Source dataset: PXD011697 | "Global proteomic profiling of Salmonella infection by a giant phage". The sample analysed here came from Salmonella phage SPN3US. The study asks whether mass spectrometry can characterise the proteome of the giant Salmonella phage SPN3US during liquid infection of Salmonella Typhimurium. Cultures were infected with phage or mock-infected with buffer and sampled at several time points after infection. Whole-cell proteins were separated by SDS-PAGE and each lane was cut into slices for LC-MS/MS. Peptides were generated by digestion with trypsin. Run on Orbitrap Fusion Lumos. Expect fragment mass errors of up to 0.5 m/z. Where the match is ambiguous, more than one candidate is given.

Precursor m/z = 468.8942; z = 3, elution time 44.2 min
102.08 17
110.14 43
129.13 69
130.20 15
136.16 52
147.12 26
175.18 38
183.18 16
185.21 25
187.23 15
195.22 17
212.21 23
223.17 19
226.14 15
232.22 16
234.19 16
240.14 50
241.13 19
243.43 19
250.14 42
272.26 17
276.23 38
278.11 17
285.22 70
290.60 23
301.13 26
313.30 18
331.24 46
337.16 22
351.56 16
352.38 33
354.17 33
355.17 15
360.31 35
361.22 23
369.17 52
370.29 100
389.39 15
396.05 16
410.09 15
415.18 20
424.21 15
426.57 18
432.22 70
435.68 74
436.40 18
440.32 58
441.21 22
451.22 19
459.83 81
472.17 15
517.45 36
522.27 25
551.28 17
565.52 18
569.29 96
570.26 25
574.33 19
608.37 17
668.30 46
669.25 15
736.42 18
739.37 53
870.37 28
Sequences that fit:
1. EQNYMGLHTVGR (almost certain)
Theoretical neutral mass: 1403.6616 Da; Error: -0.6 ppm; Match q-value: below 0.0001; Order not shown by the fragments: E1-Q2, G6-L7
Labelled peaks:
| m/z | ion |
|---|---|
| 102.08 | a1 |
| 110.14 | H immonium |
| 136.16 | Y immonium |
| 175.18 | y1 |
| 232.22 | y2 |
| 331.24 | y3 |
| 370.29 | y7++ |
| 415.18 | y4-NH3 |
| 432.22 | y4 |
| 435.68 | y8++ |
| 517.45 | y9++ |
| 551.28 | y5-H2O |
| 569.29 | y5 |
| 570.26 | y5 13C |
| 574.33 | y10++ |
| 739.37 | y7 |
| 870.37 | y8 |